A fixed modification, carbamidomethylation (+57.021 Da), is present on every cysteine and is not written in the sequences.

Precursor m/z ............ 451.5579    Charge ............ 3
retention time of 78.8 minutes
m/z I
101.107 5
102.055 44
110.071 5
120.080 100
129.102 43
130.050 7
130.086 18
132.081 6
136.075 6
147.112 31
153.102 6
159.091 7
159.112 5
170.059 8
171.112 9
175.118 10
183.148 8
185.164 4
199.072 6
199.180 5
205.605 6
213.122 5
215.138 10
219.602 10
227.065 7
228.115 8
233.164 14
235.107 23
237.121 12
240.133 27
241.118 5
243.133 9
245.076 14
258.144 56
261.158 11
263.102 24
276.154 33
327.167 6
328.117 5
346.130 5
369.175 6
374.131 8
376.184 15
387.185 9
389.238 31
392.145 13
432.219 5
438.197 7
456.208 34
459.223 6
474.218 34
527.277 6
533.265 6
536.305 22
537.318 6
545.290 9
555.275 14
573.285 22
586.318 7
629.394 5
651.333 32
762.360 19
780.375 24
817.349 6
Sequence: KEESVEDFLEK
ID confidence: very high, 99%
PTMs: none
Monoisotopic mass: 1351.6507 Da
Precursor error: +0.8 ppm
Matched intensity: 80%
Bond coverage: 9 of 10
Source protein: LRPPRC (MEDL_43262, A0A8S3TFV0)
Protein positions: 477-487
Protein's organism: Mytilus edulis
Order taken from the database: K1-E2
Assigned peaks: 147.112 (y1+) | 276.154 (y2+) | 389.238 (y3+) | 536.305 (y4+) | 651.333 (y5+) | 780.375 (y6+) | 258.144 (b2+) | 387.185 (b3+) | 474.218 (b4+) | 573.285 (b5+) | 817.349 (b7+) | 129.102 (y1-H2O+) | 130.086 (y1-NH3+) | 762.360 (y6-H2O+) | 240.133 (b2-H2O+) | 241.118 (b2-NH3+) | 369.175 (b3-H2O+) | 456.208 (b4-H2O+) | 555.275 (b5-H2O+) | 101.107 (a1+) | 545.290 (a5+) | 215.138 (LE-CO internal) | 227.065 (ED-H2O internal) | 233.164 (FL-CO internal) | 235.107 (DF-CO internal) | 243.133 (LE internal) | 245.076 (ED internal) | 261.158 (FL internal) | 263.102 (DF internal) | 374.131 (EDF-H2O internal) | 376.184 (DFL internal) | 392.145 (EDF internal) | 102.055 (imm(E)) | 120.080 (imm(F))

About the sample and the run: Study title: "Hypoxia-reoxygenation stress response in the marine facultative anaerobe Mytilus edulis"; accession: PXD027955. Organism: Mytilus edulis. Sample details: material: digestive gland mitochondria; extract: phosphoprotein enrichment; treatment: normoxic control. The digest was prepared with trypsin. The mass spectrometer was Q Exactive.